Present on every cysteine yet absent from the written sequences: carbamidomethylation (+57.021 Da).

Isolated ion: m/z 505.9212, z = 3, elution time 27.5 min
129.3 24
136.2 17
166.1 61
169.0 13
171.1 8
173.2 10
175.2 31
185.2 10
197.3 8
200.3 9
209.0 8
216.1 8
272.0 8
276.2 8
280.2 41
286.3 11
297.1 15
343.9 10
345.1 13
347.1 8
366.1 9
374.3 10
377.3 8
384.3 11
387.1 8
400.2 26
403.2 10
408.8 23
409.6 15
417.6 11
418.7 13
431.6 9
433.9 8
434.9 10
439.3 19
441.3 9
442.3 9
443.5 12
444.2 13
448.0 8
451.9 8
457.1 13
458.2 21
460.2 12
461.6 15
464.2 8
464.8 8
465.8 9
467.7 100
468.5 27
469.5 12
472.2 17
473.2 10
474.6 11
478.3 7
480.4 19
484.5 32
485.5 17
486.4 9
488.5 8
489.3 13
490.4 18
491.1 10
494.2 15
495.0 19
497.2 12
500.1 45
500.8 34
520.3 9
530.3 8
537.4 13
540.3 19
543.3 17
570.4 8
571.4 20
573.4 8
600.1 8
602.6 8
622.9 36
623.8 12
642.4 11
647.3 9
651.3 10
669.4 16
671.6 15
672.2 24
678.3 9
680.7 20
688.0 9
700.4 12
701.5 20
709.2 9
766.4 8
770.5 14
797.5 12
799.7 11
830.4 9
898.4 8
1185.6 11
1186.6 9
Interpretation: DRDALEQEVERR
How sure: confident, 99%
Could also be: none close
Molecular formula: C60H102N22O24
Matched intensity: 32%
Cleavages seen: 10 of 11
Precursor neutral mass: 1514.742 Da
Ions assigned: y11(3+) (467.7), y2(2+) (166.1), precursor-18(3+) (500.1), y4(2+) (280.2), y10(2+) (622.9), y1 (175.2), y6(2+) (408.8), b4 (458.2), b5 (571.4), b11(2+) (671.6), y3 (460.2), b6 (700.4), b10 (1185.6), b5(2+) (286.3), b10+i (1186.6), b3 (387.1), y9(3+) (377.3), y8(2+) (530.3), b11(3+) (448.0)

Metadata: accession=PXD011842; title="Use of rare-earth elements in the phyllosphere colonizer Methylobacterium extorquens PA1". Species of origin: Methylorubrum extorquens PA1. Sample details: strain: PA1; material: bacterial cells. The peptides result from digestion with trypsin. Which instrument and fragmentation? Orbitrap Fusion and HCD. Fragment masses are of low resolution, good to about 0.5 m/z.